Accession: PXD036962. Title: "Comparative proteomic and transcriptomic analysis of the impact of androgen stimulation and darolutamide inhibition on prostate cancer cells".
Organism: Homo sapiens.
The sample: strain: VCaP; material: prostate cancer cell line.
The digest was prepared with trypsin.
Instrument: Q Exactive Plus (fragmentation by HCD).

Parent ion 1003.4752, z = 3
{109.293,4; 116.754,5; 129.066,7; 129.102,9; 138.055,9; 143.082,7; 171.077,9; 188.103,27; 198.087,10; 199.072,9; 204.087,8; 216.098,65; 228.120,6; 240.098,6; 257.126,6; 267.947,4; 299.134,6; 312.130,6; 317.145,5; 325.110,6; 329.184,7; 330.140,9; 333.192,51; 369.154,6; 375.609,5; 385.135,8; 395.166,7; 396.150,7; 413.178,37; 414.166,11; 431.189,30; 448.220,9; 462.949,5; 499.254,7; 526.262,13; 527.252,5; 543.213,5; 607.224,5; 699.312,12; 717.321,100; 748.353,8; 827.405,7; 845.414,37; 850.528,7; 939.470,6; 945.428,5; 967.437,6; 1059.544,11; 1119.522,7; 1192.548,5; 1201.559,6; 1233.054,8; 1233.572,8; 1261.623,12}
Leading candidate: NTNTINNGTQQQAQSM(+15.99)TTTIKPGDDWK, probability 0.90
Modifications: oxidation on M16
Calculated monoisotopic mass: 3007.3941 Da
Share of listed intensity explained: 77%
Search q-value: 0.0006
Taxon: Homo sapiens
Neutral mass: 3007.404 Da
Peak assignments: y1-H2O = 129.10 | a2 = 188.10 | b2-H2O = 198.09 | b2-NH3 = 199.07 | b2 = 216.10 | internal QQ = 257.13 | internal TNT-H2O = 299.13 | b3-H2O = 312.13 | internal TNT = 317.15 | internal NTI = 329.18 | b3 = 330.14 | y2 = 333.19 | internal PGDD = 385.14 | b4-H2O = 413.18 | b4-NH3 = 414.17 | b4 = 431.19 | y3 = 448.22 | b5-H2O = 526.26 | b5-NH3 = 527.25 | y6-H2O = 699.31 | y6 = 717.32 | y13^2 = 748.35 | y7-H2O = 827.41 | y7 = 845.41 | y17-NH3^2 = 967.44 | y9 = 1059.54 | y22^2 = 1233.05 | y11 = 1261.62